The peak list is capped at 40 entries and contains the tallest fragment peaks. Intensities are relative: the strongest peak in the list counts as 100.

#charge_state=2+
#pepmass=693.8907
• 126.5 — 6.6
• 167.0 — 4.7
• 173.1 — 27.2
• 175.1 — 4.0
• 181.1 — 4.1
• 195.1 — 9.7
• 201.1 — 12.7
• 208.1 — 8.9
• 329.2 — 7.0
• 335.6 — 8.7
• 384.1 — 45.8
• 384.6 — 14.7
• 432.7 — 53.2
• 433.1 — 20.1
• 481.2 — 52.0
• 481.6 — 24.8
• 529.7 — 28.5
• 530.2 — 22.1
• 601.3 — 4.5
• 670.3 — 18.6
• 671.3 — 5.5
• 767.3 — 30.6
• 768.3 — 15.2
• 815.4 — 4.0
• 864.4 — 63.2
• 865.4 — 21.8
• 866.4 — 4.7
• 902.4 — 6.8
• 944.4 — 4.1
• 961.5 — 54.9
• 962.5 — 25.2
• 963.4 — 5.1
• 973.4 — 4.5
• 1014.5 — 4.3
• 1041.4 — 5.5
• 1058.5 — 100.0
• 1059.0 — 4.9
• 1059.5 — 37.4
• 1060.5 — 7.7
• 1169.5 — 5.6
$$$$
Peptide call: TVQPPPPPSITPR
Probability correct: 0.99
Mods: none
Elemental formula: C63H103N17O18
Calculated mass: 1385.7667 Da
Error: +0.1 ppm
Explained intensity: 75%
Backbone bonds with an ion: 8 of 12
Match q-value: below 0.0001
Protein's organism: Trichodesmium erythraeum
Neutral mass: 1385.767 Da
Residues whose order the peaks leave open: T1-V2, P8-I10, T11-P12
Interpreted peaks:
* 173.1 = a2
* 175.1 = y1
* 201.1 = b2
* 329.2 = b3
* 335.6 = y6^2
* 384.1 = y7^2
* 432.7 = y8^2
* 481.2 = y9^2
* 529.7 = y10^2
* 670.3 = y6
* 671.3 = y6 M+1
* 767.3 = y7
* 768.3 = y7 M+1
* 864.4 = y8
* 865.4 = y8 M+1
* 944.4 = y9-NH3
* 961.5 = y9
* 962.5 = y9 M+1
* 1014.5 = b10
* 1058.5 = y10
* 1169.5 = y11-NH3

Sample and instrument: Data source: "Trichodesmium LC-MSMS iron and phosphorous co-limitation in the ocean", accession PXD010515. This one is from Trichodesmium erythraeum IMS101. Digestion was done with trypsin. What were the spectra measured on? Orbitrap Fusion. The fragment scans are low resolution (about ±0.5 m/z).